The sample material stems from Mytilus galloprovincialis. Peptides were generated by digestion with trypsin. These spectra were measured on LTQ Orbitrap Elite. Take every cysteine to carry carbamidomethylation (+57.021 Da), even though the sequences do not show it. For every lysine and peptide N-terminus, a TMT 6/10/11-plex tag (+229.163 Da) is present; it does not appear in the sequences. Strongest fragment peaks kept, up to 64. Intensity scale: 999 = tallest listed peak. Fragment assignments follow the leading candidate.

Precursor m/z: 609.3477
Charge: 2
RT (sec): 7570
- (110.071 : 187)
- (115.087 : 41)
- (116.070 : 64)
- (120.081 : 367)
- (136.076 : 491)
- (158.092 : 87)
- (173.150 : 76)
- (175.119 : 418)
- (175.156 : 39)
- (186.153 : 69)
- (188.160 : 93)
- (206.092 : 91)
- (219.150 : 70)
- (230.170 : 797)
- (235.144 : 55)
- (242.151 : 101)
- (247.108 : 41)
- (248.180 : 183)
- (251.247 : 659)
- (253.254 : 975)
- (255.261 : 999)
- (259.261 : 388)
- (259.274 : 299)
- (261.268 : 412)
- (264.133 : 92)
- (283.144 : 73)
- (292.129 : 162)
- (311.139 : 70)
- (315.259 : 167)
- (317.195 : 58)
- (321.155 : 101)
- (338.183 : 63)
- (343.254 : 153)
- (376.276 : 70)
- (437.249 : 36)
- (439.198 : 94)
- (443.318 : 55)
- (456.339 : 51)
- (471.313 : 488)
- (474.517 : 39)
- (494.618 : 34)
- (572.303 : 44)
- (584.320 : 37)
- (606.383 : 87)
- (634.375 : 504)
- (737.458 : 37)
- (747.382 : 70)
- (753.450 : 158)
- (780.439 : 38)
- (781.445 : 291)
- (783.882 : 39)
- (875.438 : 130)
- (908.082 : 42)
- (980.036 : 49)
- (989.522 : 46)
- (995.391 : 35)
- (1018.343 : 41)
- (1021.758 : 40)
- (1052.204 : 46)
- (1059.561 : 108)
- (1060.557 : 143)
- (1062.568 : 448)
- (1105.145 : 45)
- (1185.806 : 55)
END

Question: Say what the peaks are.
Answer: {"175.119": "y(1)", "338.183": "y(2)", "437.249": "y(3)", "584.320": "y(4)", "747.382": "y(5)", "875.438": "y(6)", "343.254": "b(1)", "471.313": "b(2)", "634.375": "b(3)", "781.445": "b(4)", "158.092": "y(1)-17", "321.155": "y(2)-17", "315.259": "a(1)", "443.318": "a(2)", "606.383": "a(3)", "753.450": "a(4)", "439.198": "internal QYF", "120.081": "Imm-F", "136.076": "Imm-Y", "230.170": "cleaved tag"}

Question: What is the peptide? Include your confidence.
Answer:
  LQYFVYR: 0.99

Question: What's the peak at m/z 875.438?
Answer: The annotation at m/z 875.438 is y(6), which stands for the last 6 residues (QYFVYR), charge 1+.

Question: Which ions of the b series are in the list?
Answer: b1, b2, b3 and b4.